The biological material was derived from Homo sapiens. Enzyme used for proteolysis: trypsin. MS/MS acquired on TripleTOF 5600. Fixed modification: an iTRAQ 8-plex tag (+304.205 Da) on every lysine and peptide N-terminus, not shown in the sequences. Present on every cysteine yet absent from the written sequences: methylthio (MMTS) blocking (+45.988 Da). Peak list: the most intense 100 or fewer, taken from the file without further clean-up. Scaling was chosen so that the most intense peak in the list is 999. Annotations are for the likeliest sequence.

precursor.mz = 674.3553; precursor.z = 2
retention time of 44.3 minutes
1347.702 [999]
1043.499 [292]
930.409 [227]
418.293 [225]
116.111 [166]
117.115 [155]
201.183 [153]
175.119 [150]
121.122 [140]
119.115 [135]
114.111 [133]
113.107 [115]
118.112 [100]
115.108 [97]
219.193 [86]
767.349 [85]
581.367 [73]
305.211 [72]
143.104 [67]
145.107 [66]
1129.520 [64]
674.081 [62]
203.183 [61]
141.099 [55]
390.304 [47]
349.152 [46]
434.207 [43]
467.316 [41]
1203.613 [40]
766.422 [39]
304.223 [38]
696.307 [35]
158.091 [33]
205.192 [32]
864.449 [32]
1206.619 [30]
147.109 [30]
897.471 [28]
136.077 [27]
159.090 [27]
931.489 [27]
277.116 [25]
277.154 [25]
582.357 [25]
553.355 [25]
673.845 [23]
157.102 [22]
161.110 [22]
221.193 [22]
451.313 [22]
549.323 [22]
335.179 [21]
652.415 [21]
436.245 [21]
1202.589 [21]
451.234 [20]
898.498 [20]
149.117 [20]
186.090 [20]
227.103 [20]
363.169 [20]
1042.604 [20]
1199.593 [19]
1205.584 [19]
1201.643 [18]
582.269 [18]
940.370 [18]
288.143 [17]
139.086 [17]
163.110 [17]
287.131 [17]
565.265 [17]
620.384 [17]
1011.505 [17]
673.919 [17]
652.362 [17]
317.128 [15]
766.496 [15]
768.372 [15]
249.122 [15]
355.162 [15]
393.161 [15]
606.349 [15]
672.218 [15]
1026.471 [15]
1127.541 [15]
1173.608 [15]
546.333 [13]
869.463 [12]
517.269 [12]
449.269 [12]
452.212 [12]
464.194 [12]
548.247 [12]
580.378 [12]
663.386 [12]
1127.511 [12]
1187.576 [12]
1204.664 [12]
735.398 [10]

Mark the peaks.
y(1)+ = 175.119 | y(3)+ = 451.234 | y(4)+ = 582.269 | y(5)+ = 696.307 | y(6)+ = 767.349 | y(7)+ = 930.409 | b(1)+ = 418.293 | b(2)+ = 581.367 | b(5)+ = 897.471 | b(7)+ = 1173.608 | y(1)-NH3+ = 158.091 | y(2)-NH3+ = 287.131 | y(3)-NH3+ = 434.207 | a(1)+ = 390.304 | a(2)+ = 553.355 | prec+ = 1347.702 | int ANM = 317.128 | int YAN = 349.152 | int NMF = 393.161 | int ANMF = 464.194 | imm Y = 136.077 | whole tag = 305.211 | reporter ion = 113.107 | reporter ion = 114.111 | reporter ion = 115.108 | reporter ion = 116.111 | reporter ion = 117.115 | reporter ion = 118.112 | reporter ion = 119.115 | reporter ion = 121.122

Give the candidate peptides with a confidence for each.
LYANMFER
Confidence: 99%
Competing matches: n/a

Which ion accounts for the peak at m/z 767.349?
m/z 767.349 corresponds to y(6)+, i.e. the last 6 residues (ANMFER), charge 1+.